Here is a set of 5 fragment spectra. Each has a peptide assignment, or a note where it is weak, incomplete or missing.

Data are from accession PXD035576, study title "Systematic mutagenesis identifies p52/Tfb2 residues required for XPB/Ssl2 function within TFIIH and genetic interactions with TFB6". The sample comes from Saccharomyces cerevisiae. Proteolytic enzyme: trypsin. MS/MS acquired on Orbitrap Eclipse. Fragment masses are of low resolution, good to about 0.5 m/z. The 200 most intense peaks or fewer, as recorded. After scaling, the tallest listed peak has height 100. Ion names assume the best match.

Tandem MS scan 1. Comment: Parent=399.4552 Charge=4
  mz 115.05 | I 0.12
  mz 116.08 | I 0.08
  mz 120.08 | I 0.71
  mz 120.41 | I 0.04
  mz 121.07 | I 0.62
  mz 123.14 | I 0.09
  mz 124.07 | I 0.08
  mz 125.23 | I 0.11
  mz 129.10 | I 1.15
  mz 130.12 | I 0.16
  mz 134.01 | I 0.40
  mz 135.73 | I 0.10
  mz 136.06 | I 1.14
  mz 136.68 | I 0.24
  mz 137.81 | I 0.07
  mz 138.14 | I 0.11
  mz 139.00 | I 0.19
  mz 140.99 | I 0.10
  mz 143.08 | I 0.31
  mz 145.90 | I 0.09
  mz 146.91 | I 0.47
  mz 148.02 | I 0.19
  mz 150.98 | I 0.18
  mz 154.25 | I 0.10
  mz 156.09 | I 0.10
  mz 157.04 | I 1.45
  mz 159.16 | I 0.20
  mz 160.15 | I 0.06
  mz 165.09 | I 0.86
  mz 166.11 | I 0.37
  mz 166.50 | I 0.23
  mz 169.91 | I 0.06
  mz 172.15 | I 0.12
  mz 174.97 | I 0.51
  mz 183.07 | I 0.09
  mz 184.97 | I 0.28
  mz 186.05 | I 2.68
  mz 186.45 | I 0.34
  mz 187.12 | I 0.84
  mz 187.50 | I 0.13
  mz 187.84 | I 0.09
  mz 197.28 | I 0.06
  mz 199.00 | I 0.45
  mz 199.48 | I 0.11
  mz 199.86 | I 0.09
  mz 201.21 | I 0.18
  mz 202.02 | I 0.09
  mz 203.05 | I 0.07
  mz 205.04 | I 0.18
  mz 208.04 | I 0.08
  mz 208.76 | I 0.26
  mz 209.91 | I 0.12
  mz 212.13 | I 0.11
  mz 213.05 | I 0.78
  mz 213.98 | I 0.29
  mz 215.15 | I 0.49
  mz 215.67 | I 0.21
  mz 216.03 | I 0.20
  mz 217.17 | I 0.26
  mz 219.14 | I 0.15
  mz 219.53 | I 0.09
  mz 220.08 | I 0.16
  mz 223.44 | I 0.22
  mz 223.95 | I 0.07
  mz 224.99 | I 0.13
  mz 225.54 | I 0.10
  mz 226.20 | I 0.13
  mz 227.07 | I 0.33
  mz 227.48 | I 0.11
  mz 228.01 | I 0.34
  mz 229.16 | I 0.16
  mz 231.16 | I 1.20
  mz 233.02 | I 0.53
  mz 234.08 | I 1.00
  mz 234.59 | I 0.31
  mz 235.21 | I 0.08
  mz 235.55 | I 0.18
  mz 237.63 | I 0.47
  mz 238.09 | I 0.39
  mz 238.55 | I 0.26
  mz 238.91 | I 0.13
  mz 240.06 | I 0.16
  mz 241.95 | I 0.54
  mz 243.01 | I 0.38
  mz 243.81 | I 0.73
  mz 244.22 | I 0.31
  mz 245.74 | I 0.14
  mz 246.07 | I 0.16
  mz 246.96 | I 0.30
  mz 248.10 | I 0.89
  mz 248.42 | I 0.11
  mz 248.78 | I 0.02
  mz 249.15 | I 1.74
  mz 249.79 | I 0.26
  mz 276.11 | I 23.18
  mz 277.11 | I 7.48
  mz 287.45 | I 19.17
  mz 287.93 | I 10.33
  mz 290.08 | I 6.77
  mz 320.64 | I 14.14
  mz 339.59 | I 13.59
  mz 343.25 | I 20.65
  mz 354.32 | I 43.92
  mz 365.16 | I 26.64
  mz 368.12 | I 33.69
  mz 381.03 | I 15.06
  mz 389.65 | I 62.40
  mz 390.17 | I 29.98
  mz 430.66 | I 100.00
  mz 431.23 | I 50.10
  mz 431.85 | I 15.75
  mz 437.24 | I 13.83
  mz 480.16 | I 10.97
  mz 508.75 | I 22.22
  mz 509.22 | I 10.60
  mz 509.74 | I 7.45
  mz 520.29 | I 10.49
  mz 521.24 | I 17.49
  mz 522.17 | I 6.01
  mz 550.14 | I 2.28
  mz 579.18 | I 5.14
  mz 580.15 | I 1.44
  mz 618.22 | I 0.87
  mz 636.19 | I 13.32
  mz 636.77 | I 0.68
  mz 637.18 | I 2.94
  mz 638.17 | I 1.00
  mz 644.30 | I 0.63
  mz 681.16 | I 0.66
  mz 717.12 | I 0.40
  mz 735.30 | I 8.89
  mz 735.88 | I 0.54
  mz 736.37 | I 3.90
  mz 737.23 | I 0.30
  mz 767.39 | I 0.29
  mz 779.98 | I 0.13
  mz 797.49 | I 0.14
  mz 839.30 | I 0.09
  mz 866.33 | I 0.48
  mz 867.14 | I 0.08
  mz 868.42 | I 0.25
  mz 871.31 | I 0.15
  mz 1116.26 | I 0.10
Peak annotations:
186.05: b2+
287.93: y7+++
290.08: b5++
320.64: y8+++
339.59: y9+++
365.16: y6++
368.12: b7++
430.66: y7++
480.16: y8++
508.75: y9++
579.18: b5+
580.15: b5+ isotope
636.19: b6+
735.30: b7+
Putative IDs:
1) GKDDYGVMVLADRR | 90%
Chemical formula: C67H111N21O22S; Monoisotopic mass: 1593.7933 Da; Protein: General transcription and DNA repair factor IIH helicase subunit XPD/RAD3 (RAD3, P06839); Species: Saccharomyces cerevisiae

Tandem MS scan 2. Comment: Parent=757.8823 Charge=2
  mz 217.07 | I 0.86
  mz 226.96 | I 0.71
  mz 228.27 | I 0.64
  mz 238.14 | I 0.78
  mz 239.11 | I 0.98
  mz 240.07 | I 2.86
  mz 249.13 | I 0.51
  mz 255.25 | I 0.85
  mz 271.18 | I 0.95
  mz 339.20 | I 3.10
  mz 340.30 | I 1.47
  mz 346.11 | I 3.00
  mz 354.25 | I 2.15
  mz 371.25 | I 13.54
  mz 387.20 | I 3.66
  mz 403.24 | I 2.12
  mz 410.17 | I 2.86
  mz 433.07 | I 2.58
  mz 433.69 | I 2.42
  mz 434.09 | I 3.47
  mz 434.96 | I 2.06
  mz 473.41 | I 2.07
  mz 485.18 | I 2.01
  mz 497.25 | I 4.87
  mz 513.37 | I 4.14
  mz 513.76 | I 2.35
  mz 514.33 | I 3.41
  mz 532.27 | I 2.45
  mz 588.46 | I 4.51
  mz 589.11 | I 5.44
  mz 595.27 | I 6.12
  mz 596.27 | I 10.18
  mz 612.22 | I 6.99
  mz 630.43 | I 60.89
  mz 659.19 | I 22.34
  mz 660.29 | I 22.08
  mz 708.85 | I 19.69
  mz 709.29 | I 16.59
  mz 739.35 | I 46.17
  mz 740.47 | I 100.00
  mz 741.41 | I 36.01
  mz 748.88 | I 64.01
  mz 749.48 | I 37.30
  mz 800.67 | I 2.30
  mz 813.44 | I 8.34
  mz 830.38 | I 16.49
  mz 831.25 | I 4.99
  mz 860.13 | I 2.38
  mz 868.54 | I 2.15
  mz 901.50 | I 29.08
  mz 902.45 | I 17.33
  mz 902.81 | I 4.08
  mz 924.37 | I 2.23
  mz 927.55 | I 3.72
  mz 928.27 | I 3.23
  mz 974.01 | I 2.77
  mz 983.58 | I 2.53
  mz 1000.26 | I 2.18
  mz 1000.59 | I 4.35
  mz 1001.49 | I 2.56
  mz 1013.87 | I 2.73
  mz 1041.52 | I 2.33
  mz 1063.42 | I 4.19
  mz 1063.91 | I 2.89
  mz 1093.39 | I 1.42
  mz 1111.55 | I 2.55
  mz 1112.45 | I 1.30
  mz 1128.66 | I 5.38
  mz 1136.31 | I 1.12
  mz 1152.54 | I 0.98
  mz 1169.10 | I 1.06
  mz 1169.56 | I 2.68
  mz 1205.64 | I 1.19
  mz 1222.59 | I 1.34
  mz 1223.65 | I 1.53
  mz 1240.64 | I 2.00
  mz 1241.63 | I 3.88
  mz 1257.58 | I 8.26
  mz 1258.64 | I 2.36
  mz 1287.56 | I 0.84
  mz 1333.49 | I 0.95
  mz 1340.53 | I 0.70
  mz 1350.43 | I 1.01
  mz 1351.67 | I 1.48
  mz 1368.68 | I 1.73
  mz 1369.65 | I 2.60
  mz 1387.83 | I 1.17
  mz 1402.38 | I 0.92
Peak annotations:
346.11: y3+
387.20: b3+
497.25: b4-H2O+
588.46: y5+
596.27: b5-H2O+
748.88: p-H2O++
813.44: b7+
830.38: y7+
831.25: y7+ isotope
901.50: y8+
902.45: y8+ isotope
927.55: b8+
983.58: y9-NH3+
1000.59: y9+
1001.49: y9+ isotope
1041.52: b9+
1111.55: y10-NH3+
1112.45: y10-NH3+ isotope
1128.66: y10+
1169.56: b10+
1222.59: b11-H2O+
1257.58: y11+
1258.64: y11+ isotope
Putative IDs:
1) EKEQVAQNNQAQK | 99%
Chemical formula: C61H103N21O24; Monoisotopic mass: 1513.7485 Da; Protein: Putative ATP-dependent RNA helicase YLR419W (YLR419W, Q06698); Species: Saccharomyces cerevisiae

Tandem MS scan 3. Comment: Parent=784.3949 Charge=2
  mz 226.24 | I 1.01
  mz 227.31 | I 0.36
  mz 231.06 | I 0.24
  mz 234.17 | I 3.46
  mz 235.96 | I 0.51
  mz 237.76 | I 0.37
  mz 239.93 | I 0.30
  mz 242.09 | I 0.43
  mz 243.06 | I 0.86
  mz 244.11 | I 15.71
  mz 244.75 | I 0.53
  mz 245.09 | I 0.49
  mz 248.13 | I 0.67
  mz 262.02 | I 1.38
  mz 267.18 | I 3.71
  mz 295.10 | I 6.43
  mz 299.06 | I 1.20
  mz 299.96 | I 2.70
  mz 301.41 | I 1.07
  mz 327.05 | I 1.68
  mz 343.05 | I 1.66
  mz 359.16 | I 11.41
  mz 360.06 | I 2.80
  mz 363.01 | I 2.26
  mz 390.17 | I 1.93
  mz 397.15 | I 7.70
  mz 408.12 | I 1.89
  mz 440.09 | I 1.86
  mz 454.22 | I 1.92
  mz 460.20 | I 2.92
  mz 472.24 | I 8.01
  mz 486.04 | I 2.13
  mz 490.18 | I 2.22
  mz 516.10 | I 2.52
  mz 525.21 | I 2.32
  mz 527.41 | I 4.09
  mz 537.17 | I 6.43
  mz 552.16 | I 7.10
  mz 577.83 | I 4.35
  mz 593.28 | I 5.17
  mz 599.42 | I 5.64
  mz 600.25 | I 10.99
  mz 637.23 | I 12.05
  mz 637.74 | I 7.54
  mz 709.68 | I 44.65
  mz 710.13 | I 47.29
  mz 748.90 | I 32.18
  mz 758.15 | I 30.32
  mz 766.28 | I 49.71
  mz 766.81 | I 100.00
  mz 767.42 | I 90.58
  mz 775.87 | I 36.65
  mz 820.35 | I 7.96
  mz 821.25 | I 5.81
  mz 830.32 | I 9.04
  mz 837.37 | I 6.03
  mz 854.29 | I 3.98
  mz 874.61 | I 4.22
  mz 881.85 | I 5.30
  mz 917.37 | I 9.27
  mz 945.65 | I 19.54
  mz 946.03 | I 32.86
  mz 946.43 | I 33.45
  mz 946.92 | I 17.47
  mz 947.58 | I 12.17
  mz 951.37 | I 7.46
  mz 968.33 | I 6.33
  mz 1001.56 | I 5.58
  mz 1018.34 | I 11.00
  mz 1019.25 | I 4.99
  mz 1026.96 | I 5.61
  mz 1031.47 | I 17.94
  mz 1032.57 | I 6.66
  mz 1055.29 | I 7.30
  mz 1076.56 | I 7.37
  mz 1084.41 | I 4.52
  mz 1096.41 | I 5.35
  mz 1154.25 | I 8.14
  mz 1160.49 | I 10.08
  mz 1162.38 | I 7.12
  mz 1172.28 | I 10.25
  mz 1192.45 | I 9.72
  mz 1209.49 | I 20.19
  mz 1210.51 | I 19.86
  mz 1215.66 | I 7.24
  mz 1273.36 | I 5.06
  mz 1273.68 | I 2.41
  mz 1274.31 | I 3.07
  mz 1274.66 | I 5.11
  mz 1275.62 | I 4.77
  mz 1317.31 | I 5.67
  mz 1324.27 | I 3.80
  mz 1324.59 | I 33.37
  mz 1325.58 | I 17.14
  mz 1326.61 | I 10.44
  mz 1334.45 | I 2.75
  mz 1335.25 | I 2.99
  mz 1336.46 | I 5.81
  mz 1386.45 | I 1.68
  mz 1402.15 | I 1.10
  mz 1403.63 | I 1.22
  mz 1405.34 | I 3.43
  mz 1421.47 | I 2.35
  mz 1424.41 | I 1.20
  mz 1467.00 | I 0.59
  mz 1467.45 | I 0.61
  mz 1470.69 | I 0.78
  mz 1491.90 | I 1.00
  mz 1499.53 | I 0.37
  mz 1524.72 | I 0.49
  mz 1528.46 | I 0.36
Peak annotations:
244.11: y2+
267.18: a2+
295.10: b2+
359.16: y3+
360.06: y3+ isotope
472.24: y4+
537.17: b4+
600.25: y5+
637.23: y11++
820.35: b7-NH3+
830.32: y7+
837.37: b7+
917.37: y8+
951.37: b8-NH3+
968.33: b8+
1031.47: y9+
1032.57: y9+ isotope
1096.41: b9+
1160.49: y10+
1192.45: b10-NH3+
1209.49: b10+
1273.68: y11+
1324.59: b11+
1325.58: b11+ isotope
Putative IDs:
1) FFLENSVMQIDPK | 99%
Chemical formula: C72H110N16O21S; Monoisotopic mass: 1566.7752 Da; Protein: Cyclin CCL1 (CCL1, P37366); Species: Saccharomyces cerevisiae

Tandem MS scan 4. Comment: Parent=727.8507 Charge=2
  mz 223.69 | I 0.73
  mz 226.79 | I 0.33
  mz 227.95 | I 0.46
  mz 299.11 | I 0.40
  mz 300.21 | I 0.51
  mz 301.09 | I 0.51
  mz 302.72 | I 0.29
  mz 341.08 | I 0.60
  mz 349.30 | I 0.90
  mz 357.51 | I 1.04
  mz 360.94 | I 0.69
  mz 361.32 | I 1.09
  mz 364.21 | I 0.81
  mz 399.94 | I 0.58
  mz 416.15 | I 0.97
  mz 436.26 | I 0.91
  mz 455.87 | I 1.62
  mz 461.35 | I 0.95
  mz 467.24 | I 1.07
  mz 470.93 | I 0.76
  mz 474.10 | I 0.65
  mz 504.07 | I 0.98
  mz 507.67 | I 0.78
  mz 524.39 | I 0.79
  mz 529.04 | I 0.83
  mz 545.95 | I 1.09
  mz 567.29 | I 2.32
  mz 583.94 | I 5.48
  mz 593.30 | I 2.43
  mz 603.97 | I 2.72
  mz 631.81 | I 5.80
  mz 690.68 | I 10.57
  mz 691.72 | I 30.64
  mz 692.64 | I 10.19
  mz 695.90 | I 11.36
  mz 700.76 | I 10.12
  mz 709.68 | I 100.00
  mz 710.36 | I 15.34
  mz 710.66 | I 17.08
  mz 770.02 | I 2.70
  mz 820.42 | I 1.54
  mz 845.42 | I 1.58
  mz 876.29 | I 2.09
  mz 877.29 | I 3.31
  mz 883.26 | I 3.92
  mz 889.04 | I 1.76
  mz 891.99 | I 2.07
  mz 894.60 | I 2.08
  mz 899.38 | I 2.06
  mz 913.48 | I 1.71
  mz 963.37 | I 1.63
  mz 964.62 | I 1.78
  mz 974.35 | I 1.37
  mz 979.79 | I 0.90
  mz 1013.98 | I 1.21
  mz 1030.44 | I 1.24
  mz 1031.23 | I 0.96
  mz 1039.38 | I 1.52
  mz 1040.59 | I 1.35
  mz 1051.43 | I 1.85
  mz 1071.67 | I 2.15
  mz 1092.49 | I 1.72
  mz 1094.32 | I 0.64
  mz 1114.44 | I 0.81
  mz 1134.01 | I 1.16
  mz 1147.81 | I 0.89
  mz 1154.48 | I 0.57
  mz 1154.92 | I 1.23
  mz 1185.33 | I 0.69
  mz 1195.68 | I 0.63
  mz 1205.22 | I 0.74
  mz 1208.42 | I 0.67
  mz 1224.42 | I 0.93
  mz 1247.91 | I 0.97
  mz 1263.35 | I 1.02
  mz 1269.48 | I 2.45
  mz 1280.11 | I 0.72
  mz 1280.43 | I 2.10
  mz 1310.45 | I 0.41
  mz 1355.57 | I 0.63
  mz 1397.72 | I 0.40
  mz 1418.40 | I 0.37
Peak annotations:
690.68: y12-H2O++ or y12-NH3++
876.29: y8+
1269.48: y11+
1280.43: b12+
Putative IDs:
1) GKDDYGVM[Oxidation]VLADR | 90%
Chemical formula: C61H99N17O22S; Monoisotopic mass: 1453.6871 Da; Protein: General transcription and DNA repair factor IIH helicase subunit XPD/RAD3 (RAD3, P06839); Species: Saccharomyces cerevisiae

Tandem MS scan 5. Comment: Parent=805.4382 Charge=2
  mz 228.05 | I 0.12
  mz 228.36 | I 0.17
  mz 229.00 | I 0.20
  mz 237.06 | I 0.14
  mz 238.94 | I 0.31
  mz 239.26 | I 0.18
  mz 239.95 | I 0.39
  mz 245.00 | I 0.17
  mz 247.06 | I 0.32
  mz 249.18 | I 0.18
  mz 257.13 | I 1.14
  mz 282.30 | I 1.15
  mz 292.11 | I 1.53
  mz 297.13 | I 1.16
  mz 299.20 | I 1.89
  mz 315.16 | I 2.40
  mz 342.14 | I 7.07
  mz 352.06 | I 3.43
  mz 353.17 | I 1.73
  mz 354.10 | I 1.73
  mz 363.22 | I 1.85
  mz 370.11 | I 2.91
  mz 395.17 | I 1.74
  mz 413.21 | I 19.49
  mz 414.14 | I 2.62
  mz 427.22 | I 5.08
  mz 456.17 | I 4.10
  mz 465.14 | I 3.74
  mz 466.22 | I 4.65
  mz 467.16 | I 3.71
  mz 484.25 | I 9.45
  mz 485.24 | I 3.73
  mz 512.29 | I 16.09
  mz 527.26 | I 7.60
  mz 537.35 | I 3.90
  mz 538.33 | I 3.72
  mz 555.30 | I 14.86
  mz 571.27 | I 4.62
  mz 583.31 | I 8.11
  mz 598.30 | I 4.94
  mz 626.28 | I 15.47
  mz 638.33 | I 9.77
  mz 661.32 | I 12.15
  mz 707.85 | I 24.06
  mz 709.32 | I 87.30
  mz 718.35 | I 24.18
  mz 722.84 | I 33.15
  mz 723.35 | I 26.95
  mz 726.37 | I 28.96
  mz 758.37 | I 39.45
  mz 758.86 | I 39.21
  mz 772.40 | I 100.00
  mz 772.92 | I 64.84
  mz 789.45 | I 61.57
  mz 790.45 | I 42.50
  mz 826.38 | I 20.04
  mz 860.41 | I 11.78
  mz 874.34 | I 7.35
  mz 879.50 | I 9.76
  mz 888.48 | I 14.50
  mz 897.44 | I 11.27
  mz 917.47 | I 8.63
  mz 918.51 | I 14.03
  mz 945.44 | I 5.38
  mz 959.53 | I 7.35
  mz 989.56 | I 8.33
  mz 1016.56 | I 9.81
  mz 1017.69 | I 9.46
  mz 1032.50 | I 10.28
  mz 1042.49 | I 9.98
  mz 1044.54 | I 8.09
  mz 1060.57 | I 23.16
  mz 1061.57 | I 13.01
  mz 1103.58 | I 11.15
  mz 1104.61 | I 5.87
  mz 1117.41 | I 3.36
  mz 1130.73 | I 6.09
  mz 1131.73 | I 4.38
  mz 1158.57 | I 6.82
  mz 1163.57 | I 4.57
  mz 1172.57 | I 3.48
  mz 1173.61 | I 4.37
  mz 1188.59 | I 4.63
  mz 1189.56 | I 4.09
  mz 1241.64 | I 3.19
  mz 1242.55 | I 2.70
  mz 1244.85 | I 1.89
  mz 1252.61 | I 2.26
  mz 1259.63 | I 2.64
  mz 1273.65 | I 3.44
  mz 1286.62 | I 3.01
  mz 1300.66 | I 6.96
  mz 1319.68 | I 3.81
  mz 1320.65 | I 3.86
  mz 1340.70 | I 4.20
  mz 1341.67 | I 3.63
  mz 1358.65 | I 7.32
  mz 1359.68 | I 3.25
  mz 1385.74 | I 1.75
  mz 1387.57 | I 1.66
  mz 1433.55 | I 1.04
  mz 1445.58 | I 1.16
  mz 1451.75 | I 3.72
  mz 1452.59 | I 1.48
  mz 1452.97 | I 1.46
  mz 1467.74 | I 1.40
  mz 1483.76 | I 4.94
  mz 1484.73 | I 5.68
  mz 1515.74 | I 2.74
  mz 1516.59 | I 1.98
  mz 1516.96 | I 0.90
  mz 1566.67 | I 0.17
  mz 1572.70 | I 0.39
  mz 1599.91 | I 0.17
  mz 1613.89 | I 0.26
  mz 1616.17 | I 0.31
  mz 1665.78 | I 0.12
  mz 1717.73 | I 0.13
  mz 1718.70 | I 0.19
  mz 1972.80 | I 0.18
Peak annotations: no assignments
Putative IDs: no peptide assigned